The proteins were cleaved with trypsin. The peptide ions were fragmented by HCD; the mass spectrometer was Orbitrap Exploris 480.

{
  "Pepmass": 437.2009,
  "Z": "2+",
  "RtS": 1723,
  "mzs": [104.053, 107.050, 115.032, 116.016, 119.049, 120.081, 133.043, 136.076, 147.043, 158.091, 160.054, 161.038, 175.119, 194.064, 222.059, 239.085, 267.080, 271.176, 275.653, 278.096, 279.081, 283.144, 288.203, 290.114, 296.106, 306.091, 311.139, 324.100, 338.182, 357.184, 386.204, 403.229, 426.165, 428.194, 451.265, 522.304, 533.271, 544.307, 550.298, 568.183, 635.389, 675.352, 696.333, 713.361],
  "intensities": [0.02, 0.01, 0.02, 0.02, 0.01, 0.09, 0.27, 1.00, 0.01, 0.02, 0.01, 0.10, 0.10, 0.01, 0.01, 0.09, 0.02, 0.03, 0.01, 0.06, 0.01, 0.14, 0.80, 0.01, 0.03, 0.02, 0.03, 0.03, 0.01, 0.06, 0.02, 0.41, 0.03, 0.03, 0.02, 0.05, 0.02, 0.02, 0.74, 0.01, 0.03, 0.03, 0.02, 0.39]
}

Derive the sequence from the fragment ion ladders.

In neutral form, the 2+ precursor at m/z 437.2009 has a mass of 872.387 Da.

y ladder as read from the C-terminus, with water plus a proton (19.018) as the base:
y1 175.119: +156.101 = R
y2 288.203: +113.084 = L/I
y3 403.229: +115.026 = D
y4 550.298: +147.069 = F
y5 713.361: +163.063 = Y
Step from the final y ion to the whole peptide (MH+): 160.03 = perhaps C + G (order unknown)

b ions: N-terminus first, starting mass one proton (1.007):
b2 161.038: +160.031 = perhaps C + G (order unknown)
b3 324.100: +163.062 = Y

Together the steps give (160.031 Da)YFDLR, with each open stretch written as its mass. I and L are not distinguished.

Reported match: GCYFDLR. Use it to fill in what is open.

160.031 Da is GC, whose residues add up to 160.031.
The peptide's calculated mass is 872.385 Da.

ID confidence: very strong
Fragment assignments: 136.08 = Y immonium | 288.20 = y2 | 550.30 = y4 | 403.23 = y3 | 713.36 = y5 | 133.04 = a2 | 283.14 = int(YF-CO) | 161.04 = b2 | 175.12 = y1 | 239.09 = int(CY-CO) | 120.08 = F immonium | 357.18 = y5^2 | 271.18 = y2-NH3 | 428.19 = p-H2O^2 | 296.11 = a3 | 324.10 = b3 | 426.17 = int(YFD) | 311.14 = int(YF) | 533.27 = y4-NH3 | 306.09 = b3-H2O | 158.09 = y1-NH3 | 696.33 = y5-NH3 | 386.20 = y3-NH3 | 267.08 = int(CY) | 568.18 = b5-H2O | 275.65 = y4^2
Looks chimeric with: KSLSGAMLALYR, 3+, precursor 437.25. Ions: 338.18 = y2 | 451.27 = y3 | 522.30 = y4 | 544.31 = b6 | 635.39 = y5 | 675.35 = b7